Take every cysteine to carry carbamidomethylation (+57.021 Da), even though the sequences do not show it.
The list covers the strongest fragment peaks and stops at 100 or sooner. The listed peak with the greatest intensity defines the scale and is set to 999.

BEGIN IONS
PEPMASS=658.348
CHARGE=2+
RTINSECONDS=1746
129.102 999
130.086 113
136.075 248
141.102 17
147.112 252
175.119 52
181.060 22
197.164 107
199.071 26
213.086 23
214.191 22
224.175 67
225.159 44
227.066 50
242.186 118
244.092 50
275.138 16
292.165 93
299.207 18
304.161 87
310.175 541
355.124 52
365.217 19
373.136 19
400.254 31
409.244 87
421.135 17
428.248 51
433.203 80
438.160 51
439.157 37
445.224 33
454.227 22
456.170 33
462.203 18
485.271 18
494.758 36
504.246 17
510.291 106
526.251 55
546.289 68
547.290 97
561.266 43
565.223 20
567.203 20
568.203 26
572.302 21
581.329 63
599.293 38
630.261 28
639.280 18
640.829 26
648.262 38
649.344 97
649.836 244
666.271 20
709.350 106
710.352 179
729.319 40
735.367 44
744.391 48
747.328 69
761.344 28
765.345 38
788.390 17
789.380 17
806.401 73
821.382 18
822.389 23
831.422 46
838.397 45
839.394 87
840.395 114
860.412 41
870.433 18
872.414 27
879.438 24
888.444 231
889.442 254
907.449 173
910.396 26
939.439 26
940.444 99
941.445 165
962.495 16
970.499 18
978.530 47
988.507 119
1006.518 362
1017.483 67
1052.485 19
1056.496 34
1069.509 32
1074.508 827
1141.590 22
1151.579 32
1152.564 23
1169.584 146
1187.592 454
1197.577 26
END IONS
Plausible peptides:
- KLGEGSYATVYK, probability 99%
Theoretical neutral mass: 1314.6820 Da
Share of listed intensity explained: 72%
Peak annotations:
y(1)-H2O 129.10
y(1)-NH3 130.09
Y immonium 136.08
y(1) 147.11
a(2) 214.19
b(2)-H2O 224.18
b(2)-NH3 225.16
b(2) 242.19
internal GEG 244.09
y(2)-H2O 292.17
b(3) 299.21
y(2) 310.18
a(4) 400.25
y(3) 409.24
b(4) 428.25
b(9)-H2O^2 445.22
b(9)^2 454.23
b(5) 485.27
b(10)-H2O^2 494.76
y(4) 510.29
b(6) 572.30
y(5) 581.33
prec-H2O^2 649.34
prec-NH3^2 649.84
b(7) 735.37
y(6) 744.39
b(8)-H2O 788.39
b(8)-NH3 789.38
b(8) 806.40
y(7) 831.42
y(8)-H2O 870.43
y(8) 888.44
b(9)-H2O 889.44
b(9) 907.45
a(10) 978.53
b(10)-H2O 988.51
b(10) 1006.52
y(9) 1017.48
y(10)-H2O 1056.50
y(10) 1074.51
a(11) 1141.59
b(11)-H2O 1151.58
b(11)-NH3 1152.56
b(11) 1169.58
y(11) 1187.59

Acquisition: The biological source of the sample is Homo sapiens. Fragmentation technique: HCD.